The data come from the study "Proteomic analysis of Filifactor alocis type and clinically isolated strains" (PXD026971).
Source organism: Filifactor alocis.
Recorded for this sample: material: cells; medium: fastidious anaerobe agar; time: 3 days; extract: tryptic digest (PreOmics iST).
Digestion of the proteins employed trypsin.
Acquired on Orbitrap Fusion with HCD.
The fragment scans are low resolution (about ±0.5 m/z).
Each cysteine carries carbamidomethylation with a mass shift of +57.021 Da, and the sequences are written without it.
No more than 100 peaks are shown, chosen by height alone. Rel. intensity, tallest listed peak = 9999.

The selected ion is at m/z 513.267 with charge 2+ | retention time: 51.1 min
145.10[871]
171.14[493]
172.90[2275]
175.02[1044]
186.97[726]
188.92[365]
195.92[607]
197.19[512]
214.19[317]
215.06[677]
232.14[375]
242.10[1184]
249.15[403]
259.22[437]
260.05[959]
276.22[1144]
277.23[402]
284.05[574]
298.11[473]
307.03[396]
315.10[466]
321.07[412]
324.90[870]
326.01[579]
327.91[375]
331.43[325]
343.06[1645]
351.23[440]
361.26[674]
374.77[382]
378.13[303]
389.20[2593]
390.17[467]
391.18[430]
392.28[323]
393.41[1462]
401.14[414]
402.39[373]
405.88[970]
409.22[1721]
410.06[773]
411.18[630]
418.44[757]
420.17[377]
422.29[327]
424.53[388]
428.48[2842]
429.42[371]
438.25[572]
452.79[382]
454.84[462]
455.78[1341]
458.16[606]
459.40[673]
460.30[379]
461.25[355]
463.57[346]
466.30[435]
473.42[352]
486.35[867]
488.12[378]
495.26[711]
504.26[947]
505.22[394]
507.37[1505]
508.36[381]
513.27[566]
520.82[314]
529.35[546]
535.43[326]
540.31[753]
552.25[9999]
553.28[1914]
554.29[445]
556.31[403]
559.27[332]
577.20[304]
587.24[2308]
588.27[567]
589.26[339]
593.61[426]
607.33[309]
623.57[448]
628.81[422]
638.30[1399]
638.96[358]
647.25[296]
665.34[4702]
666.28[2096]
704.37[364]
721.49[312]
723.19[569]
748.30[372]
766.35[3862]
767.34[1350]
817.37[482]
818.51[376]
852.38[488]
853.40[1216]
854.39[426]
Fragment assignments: 175.02 = y1, 276.22 = y2, 389.20 = y3, 552.25 = y4, 665.34 = y5, 766.35 = y6, 853.40 = y7, 455.78 = y8++, 172.90 = b2, 260.05 = b3, 242.10 = b3-H2O, 343.06 = b4-H2O, 145.10 = a2, 504.26 = p-H2O++, 390.17 = y3 M+1, 553.28 = y4 M+1, 666.28 = y5 M+1, 767.34 = y6 M+1, 854.39 = y7 M+1
Rank 1: DGSTLYITR
Posterior probability: 99%
Modifications: none
Chemical formula: C44H72N12O16
Calculated monoisotopic mass: 1024.5189 Da
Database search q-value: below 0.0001
From protein: Arginine--tRNA ligase (argS, D6GS34)
Location: 303-311
Organism: Filifactor alocis
Measured neutral mass: 1024.519 Da